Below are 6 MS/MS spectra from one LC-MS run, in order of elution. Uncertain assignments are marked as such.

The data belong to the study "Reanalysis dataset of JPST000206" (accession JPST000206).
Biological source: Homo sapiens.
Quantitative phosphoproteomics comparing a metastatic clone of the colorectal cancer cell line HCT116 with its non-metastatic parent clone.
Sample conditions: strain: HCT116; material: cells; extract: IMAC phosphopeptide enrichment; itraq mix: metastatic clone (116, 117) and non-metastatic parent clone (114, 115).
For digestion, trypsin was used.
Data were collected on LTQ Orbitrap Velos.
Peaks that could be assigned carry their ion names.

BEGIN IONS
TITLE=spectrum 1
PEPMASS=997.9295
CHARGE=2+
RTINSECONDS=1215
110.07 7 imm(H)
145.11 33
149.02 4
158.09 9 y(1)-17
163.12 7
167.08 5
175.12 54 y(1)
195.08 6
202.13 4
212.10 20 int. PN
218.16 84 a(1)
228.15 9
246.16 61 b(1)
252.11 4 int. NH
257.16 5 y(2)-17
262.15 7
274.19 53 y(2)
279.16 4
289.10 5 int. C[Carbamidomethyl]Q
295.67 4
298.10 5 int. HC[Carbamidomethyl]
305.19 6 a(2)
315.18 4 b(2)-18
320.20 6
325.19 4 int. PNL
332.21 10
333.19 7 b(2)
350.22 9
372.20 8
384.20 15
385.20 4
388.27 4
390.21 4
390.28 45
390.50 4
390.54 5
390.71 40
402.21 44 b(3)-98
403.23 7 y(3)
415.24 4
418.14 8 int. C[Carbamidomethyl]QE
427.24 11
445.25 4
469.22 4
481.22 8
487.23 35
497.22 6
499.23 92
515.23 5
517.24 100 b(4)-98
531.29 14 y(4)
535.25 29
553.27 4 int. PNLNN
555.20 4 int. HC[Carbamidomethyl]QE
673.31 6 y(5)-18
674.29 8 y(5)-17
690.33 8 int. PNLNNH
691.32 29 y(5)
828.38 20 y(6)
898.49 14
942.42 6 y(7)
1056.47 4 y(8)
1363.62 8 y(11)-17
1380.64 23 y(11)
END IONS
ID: [iTRAQ4plex]-TSS[Phospho]DPNLNNHC[Carbamidomethyl]QEVR 0.99
Precursor error: +0.5 ppm | Explained intensity: 58% | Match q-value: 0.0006 | Protein's organism: Homo sapiens

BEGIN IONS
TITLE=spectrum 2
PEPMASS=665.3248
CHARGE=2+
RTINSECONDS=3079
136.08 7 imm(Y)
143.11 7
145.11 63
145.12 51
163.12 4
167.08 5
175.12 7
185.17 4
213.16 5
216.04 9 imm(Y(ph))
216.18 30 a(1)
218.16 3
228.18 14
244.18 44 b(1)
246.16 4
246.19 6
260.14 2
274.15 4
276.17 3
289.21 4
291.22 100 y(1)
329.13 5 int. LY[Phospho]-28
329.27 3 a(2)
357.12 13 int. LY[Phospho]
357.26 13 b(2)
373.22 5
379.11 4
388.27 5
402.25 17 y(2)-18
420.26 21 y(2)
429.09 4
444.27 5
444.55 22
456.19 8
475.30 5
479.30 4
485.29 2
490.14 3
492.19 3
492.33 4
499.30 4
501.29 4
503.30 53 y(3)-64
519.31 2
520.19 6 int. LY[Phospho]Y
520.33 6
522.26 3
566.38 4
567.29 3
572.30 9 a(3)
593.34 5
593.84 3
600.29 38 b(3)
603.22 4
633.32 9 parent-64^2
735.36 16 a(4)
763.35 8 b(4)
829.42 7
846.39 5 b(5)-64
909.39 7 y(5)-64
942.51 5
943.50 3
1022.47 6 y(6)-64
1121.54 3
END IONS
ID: [iTRAQ4plex]-VLY[Phospho]YM[Oxidation]EK[iTRAQ4plex] 0.80; alternatively [iTRAQ4plex]-VLYY[Phospho]M[Oxidation]EK[iTRAQ4plex] 0.15
Protein's organism: Homo sapiens

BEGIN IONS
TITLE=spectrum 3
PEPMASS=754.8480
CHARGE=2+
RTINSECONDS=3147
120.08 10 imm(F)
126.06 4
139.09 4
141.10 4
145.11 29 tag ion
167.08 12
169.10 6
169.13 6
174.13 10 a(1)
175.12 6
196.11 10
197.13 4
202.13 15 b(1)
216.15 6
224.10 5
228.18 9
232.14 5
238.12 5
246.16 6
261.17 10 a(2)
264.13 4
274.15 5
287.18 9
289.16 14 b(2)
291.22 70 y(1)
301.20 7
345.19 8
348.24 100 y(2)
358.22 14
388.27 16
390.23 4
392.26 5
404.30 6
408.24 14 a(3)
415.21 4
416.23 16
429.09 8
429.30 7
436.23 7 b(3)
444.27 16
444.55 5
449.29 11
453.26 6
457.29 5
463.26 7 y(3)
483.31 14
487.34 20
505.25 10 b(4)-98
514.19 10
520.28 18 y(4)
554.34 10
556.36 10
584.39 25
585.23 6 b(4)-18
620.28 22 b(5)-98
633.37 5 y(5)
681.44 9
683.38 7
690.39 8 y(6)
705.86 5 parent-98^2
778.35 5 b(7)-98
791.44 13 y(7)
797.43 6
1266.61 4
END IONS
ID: [iTRAQ4plex]-GSFS[Phospho]DTGLGDGK[iTRAQ4plex] 0.99
Precursor error: +1.0 ppm | Explained intensity: 51% | Protein's organism: Homo sapiens

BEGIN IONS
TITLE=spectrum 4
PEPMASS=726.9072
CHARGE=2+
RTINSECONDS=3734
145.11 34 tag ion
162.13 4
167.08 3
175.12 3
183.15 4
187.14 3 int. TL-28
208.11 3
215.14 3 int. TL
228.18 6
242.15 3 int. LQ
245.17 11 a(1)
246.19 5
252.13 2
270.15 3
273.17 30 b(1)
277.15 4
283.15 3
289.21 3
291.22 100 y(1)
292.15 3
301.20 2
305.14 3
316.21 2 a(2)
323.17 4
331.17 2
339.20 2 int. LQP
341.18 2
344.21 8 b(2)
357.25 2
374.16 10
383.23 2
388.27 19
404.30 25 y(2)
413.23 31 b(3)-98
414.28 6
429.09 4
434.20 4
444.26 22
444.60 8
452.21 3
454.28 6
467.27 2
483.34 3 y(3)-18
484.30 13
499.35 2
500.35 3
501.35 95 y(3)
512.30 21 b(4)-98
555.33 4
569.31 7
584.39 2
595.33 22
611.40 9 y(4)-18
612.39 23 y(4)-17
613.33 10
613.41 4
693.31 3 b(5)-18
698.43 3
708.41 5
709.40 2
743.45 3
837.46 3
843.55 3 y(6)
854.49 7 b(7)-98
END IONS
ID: [iTRAQ4plex]-QAS[Phospho]VTLQPLK[iTRAQ4plex] 0.99
Precursor error: +0.4 ppm | Explained intensity: 64% | Protein's organism: Homo sapiens

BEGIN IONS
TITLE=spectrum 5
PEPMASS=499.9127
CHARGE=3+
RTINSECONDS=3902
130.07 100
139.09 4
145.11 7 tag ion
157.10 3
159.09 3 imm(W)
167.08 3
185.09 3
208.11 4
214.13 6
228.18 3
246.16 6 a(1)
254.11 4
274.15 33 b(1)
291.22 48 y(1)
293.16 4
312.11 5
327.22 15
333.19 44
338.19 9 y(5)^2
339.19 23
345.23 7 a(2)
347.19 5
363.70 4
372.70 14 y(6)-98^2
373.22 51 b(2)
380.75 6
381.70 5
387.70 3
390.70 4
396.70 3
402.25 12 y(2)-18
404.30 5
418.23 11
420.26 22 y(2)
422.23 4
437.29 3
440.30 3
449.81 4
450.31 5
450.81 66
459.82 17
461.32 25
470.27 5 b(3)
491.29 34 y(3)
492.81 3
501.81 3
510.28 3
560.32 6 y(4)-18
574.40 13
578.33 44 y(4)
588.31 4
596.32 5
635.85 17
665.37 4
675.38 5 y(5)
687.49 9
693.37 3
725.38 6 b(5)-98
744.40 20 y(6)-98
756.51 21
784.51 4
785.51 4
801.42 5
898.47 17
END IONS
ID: [iTRAQ4plex]-EVPWS[Phospho]PSAEK[iTRAQ4plex] 0.99
Precursor error: +0.4 ppm | Explained intensity: 40% | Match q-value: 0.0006 | Protein's organism: Homo sapiens

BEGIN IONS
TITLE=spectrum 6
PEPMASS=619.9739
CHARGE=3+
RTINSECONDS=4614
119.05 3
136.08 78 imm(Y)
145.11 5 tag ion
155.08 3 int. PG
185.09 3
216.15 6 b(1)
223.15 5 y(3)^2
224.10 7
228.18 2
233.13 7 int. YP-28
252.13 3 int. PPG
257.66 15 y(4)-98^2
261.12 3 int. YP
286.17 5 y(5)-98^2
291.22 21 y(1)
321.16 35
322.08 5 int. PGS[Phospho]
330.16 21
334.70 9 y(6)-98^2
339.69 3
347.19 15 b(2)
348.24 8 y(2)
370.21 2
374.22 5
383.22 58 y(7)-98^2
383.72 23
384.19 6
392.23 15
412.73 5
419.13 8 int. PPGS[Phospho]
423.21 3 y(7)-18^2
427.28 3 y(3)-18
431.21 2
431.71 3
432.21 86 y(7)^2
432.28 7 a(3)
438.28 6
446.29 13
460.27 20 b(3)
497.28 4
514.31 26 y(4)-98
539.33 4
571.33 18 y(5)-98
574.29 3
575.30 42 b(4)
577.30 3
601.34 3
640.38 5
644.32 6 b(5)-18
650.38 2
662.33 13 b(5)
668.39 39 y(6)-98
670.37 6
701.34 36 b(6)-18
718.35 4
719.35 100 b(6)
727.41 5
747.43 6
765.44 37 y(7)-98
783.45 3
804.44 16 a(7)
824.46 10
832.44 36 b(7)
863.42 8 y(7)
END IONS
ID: [iTRAQ4plex]-AMLDSGIYPPGS[Phospho]PGK[iTRAQ4plex] 0.99
Precursor error: +0.6 ppm | Explained intensity: 78% | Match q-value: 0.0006 | Protein's organism: Homo sapiens